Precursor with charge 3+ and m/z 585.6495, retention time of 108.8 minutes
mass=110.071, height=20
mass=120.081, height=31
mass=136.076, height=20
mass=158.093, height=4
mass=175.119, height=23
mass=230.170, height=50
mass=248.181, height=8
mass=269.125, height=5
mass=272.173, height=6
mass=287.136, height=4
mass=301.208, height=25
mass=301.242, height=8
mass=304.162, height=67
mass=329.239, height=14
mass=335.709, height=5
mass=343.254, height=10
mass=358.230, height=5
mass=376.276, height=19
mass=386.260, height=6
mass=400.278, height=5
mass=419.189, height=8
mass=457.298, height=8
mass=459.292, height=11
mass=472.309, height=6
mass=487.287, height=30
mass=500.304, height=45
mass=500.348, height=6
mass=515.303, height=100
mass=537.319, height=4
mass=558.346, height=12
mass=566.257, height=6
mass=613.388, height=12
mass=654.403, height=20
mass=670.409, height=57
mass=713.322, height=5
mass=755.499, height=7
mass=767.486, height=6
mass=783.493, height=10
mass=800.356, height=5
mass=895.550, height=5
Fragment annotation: 175.119 y1 +R | 304.162 y2 +E | 419.189 y3 +N[+0.9840] | 566.257 y4 +F | 713.322 y5 +F | 800.356 y6 +S | 329.239 b1 +[+229.1629]-V | 386.260 b2 +G | 500.304 b3 +N | 613.388 b4 +L | 670.409 b5 +G | 783.493 b6 +L | 158.093 y1-NH3 | 287.136 y2-NH3 | 301.242 a1 | 472.309 a3 | 755.499 a6 | 120.081 immonium F | 230.170 tag ion
Peptide: [+229.1629]-VGNLGLATSFFN[+0.9840]ER (firm)
Molecular formula: C76[13C]4H124N19[15N]O24
Calculated mass: 1753.9202 Da
Precursor error: +3.7 ppm
Matched intensity: 53%
Cleavages seen: 12 of 13
Measured neutral mass: 1753.927 Da
Order not fixed by the main ion series: A7-T8

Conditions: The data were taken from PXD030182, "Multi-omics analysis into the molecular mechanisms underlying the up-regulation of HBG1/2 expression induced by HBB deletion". Taxonomy: Homo sapiens. The study asks how homozygous knockout of HBB in the human erythroid progenitor cell line HUDEP2 leads to up-regulation of HBG1/2 (fetal globin). Wild-type and HBB-knockout cells (three biological replicates each) were compared by ATAC-seq, RNA-seq, TMT-labelled proteomics and TiO2-enriched phosphoproteomics. Conditions of this sample: strain: HUDEP2; material: cells; mixed conditions: wild type and HBB knockout. Enzyme used for proteolysis: trypsin. Precursors were fragmented using HCD; instrument: LTQ Orbitrap.